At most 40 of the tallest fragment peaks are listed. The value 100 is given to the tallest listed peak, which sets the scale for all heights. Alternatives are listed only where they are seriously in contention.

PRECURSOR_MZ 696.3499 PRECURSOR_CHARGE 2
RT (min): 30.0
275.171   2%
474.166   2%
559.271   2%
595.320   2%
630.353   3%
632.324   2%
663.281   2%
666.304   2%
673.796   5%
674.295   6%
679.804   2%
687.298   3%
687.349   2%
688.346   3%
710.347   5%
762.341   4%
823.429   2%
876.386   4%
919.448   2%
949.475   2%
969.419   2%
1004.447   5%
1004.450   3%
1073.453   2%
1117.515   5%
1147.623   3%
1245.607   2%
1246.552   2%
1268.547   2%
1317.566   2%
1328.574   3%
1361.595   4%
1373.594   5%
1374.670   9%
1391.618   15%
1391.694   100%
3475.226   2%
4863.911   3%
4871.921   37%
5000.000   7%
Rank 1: EDRDFVNQLQK [very likely, 90%]
Modified residues: none
Elemental formula: C59H94N18O21
Monoisotopic mass: 1390.6841 Da
Explained intensity: 50%
Backbone bonds with an ion: 7 of 10
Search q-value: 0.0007
Identified fragments:
ion	m/z
y2	275.171
b9++	559.271
y5	630.353
b5	663.281
precursor-H2O++	687.349
b6	762.341
b7	876.386
b8	1004.447
b9	1117.515
y9	1147.623
b10	1245.607
precursor	1391.694

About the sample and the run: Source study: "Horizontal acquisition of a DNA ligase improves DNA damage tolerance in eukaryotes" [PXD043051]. The sample material stems from Adineta vaga. Experimental condition: material: whole animal soluble protein extract. The protease here was trypsin. Instrument for these spectra: timsTOF Pro.